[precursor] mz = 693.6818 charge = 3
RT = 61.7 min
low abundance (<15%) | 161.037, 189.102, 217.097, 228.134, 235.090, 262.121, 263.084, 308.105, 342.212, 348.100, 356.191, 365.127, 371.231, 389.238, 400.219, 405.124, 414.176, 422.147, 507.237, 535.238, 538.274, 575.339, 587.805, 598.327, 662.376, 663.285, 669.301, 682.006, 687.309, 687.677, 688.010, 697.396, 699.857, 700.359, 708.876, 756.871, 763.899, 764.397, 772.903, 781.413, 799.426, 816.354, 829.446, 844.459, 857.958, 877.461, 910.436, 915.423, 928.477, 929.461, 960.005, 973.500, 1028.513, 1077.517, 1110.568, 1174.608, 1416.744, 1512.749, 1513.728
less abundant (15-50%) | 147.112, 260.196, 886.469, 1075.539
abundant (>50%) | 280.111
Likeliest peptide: C(cam)FGGLQK(gg)VFEHSSVELK (0.99)
Modifications: carbamidomethylation on C1 and a diglycine remnant of ubiquitin on K7
Calculated mass: 2078.0255 Da
Mass error: -0.9 ppm
Matched intensity: 79%
Bonds covered: 15 of 16
Species: Mus musculus
Measured neutral mass: 2078.024 Da
Assignments:
| m/z | ion |
|---|---|
| 147.11 | y1 |
| 228.13 | internal-GGL |
| 260.20 | y2 |
| 280.11 | a2 |
| 308.11 | b2 |
| 342.21 | internal-K(gg)V |
| 356.19 | internal-GGLQ |
| 365.13 | b3 |
| 371.23 | y3-H2O |
| 389.24 | y3 |
| 400.22 | y7^2+ |
| 414.18 | internal-FEH |
| 422.15 | b4 |
| 538.27 | y9^2+ |
| 575.34 | y5 |
| 587.81 | y10^2+ |
| 662.38 | y6 |
| 663.29 | b6 |
| 687.68 | precursor-H2O^3+ |
| 688.01 | precursor-NH3^3+ |
| 700.36 | y11-NH3^2+ |
| 708.88 | y11^2+ |
| 763.90 | y12-H2O^2+ |
| 764.40 | y12-NH3^2+ |
| 772.90 | y12^2+ |
| 781.41 | y7-H2O |
| 799.43 | y7 |
| 829.45 | y13^2+ |
| 857.96 | y14^2+ |
| 877.46 | y15-H2O^2+ |
| 886.47 | y15^2+ |
| 928.48 | y8 |
| 960.01 | y16^2+ |
| 1075.54 | y9 |
| 1174.61 | y10 |
| 1416.74 | y11 |

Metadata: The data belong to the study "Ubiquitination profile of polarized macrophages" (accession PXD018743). Sample origin: Mus musculus. Sample details: material: macrophages; treatment: vehicle (PBS); extract: K-ε-GG ubiquitin remnant peptide enrichment. The protease used was trypsin. The mass spectrometer used was Q Exactive, with HCD as the fragmentation method.